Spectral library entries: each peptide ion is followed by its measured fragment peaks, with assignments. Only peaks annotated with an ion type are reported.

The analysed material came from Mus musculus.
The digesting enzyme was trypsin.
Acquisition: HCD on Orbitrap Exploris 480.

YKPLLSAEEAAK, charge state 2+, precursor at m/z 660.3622
129.102(100) = y1-H2O
130.086(5) = y1-NH3
136.076(13) = Imm-Y
147.113(8) = y1
218.150(2) = y2
275.139(5) = b2-NH3
289.188(3) = y3
292.165(11) = b2
324.228(5) = internal-PLL
418.230(4) = y4
514.784(10) = y10^2+
547.272(4) = y5
578.832(3) = y11^2+
618.312(5) = y6
705.341(17) = y7
818.424(26) = y8
931.507(10) = y9
1028.562(53) = y10
Posterior probability: 99%

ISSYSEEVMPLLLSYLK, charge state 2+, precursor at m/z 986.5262
129.102(7) = y1-H2O
136.076(43) = Imm-Y
147.113(10) = y1
173.128(11) = a2
183.113(13) = b2-H2O
183.149(5) = internal-PL-CO
201.123(20) = b2
211.144(9) = internal-PL
217.082(10) = internal-SE
223.107(21) = internal-SY-CO
251.102(16) = internal-SY
259.092(6) = internal-EE
260.197(9) = y2
270.145(35) = b3-H2O
288.156(6) = b3
320.123(14) = internal-SSY-H2O
324.228(16) = internal-PLL
338.134(9) = internal-SSY
346.125(17) = internal-SEE
358.162(6) = internal-EEV
362.135(6) = internal-YSE-H2O
380.147(5) = internal-YSE
423.263(7) = y3
425.169(6) = internal-SSYS
433.209(6) = b4-H2O
437.312(11) = internal-PLLL
455.270(6) = internal-MPLL
509.187(8) = internal-YSEE
510.292(34) = y4
623.375(24) = y5
736.460(16) = y6
796.338(5) = b7
895.396(5) = b8
946.597(100) = y8
1077.637(66) = y9
1176.704(34) = y10
1305.746(27) = y11
1434.792(19) = y12
1521.821(28) = y13
Posterior probability: 99%